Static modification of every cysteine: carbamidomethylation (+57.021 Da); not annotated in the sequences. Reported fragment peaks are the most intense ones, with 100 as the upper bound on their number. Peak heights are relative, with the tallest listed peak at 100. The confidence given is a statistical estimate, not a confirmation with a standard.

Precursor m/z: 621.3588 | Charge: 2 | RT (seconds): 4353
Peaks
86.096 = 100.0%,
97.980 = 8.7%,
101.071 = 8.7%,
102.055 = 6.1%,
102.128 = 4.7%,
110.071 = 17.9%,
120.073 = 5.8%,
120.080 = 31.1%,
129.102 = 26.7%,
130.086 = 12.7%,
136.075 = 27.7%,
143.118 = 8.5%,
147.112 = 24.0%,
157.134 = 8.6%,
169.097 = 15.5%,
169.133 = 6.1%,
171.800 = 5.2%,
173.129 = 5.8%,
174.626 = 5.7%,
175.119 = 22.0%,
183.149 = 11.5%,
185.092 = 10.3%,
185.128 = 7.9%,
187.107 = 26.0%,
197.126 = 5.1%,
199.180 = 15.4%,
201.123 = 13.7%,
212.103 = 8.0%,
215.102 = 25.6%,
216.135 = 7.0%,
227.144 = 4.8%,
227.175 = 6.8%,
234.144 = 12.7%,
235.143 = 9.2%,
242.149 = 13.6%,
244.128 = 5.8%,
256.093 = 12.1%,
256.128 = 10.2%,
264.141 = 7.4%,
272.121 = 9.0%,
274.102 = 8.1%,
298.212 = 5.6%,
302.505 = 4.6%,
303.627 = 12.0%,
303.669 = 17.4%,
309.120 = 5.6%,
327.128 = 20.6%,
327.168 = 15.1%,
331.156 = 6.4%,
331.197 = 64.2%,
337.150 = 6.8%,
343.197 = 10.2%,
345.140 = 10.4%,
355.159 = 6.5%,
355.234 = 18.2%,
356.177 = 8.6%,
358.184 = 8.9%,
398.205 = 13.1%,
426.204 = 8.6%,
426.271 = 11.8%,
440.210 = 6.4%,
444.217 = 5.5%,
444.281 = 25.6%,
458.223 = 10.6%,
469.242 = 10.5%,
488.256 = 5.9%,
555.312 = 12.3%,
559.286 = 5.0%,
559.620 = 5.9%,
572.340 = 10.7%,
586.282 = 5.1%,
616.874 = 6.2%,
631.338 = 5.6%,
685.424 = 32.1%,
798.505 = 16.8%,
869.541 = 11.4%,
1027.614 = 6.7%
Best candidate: VN(+0.98)GTAIIQLPSK (firm, 98%)
Theoretical neutral mass: 1240.7027 Da
Precursor mass error: +0.3 ppm
Intensity explained: 57%
Cleavages seen: 10 of 11
Precursor neutral mass: 1240.703 Da
Residues the ladder does not order: V1-N2
Annotated peaks: 86.096 -> immonium L/I, 331.197 -> y3, 685.424 -> y6, 129.102 -> y1-H2O, 187.107 -> a2, 215.102 -> b2, 444.281 -> y4, 147.112 -> y1, 355.234 -> int IIQ, 798.505 -> y7, 199.180 -> int II-CO, 242.149 -> int IQ, 234.144 -> y2, 130.086 -> y1-NH3, 555.312 -> y5-NH3, 256.093 -> int N(+0.98)GT-H2O, 426.271 -> y4-H2O, 869.541 -> y8, 572.340 -> y5, 345.140 -> int N(+0.98)GTA, 185.092 -> int PS, 343.197 -> int GTAI, 272.121 -> b3, 101.071 -> immonium Q, 157.134 -> int AI-CO, 274.102 -> int N(+0.98)GT, 185.128 -> int AI, 216.135 -> y2-H2O, 227.175 -> int II, 1027.614 -> y10, 355.159 -> b4-H2O, 244.128 -> a3, 298.212 -> int AII

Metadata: Organisms in this study: Caenorhabditis elegans and Homo sapiens. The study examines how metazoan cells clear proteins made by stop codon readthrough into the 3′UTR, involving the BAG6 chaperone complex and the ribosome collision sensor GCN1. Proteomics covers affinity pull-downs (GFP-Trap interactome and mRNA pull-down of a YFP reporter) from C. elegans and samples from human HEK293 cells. Digestion was done with trypsin. These are HCD spectra acquired on Q Exactive HF.